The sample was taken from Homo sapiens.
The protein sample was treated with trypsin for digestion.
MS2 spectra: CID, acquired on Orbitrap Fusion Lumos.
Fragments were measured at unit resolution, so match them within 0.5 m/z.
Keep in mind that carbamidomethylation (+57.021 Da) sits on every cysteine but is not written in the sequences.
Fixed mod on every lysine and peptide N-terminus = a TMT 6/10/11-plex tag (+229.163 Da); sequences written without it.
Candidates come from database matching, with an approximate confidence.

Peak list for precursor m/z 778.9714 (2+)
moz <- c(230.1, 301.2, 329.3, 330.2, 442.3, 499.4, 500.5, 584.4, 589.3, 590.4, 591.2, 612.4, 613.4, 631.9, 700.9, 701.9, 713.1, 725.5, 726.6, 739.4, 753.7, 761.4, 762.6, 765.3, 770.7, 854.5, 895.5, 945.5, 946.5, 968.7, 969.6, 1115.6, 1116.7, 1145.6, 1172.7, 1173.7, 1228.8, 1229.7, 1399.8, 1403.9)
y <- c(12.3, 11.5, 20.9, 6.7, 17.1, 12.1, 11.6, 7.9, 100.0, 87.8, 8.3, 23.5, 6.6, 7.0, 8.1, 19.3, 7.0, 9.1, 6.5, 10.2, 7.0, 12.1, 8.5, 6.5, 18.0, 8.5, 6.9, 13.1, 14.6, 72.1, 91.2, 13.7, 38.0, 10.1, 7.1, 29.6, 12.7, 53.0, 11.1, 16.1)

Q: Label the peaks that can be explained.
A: 589.3 = y5, 945.5 = y8 +LQD, 1115.6 = y10 +GI, 1228.8 = y11 +I, 329.3 = b1 +V, 442.3 = b2 +I, 499.4 = b3 +G, 612.4 = b4 +I, 725.5 = b5 +L, 968.7 = b7 +QD, 1172.7 = b9 +GF, 301.2 = a1, 584.4 = a4, 613.4 = b4 13C

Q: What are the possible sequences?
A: VIGILQDGFPIR, probability 0.99

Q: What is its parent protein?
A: Alpha-tocopherol transfer protein-like (TTPAL, Q9BTX7), residues 208 to 219.

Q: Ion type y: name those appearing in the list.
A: y5, y8, y10 and y11.

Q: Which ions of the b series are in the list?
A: b1, b2, b3, b4, b5, b7 and b9.

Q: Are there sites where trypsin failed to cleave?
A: None present.